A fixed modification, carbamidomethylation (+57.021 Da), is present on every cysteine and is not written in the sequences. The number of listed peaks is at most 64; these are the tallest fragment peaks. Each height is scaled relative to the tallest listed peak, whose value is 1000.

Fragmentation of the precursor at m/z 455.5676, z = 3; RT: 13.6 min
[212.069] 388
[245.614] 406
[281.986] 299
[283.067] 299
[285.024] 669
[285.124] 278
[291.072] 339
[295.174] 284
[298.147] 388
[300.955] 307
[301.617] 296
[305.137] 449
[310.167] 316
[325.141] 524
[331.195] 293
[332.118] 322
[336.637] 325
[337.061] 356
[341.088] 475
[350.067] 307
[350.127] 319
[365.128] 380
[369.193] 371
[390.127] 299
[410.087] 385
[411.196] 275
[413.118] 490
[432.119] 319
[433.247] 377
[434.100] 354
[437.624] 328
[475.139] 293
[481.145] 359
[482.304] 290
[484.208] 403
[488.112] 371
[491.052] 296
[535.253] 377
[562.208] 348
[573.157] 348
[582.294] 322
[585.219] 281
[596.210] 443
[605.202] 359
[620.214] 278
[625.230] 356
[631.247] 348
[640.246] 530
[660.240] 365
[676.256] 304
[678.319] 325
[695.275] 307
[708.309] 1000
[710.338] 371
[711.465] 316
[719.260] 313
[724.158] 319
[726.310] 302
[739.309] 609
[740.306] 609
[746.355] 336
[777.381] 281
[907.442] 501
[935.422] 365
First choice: PVVHCDINVPSK
Assignment confidence: tentative, 60%
Observed mass: 1363.681 Da
Fragment ions: 331.20 = y3; 535.25 = y9++; 433.25 = b4; 708.31 = b6; 411.20 = b7++; 935.42 = b8; 907.44 = a8

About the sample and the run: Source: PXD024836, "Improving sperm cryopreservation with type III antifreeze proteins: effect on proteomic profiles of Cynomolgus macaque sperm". Recorded for this sample: organism: Macaca fascicularis; material: sperm. The digesting enzyme was trypsin. Instrument | timsTOF Pro.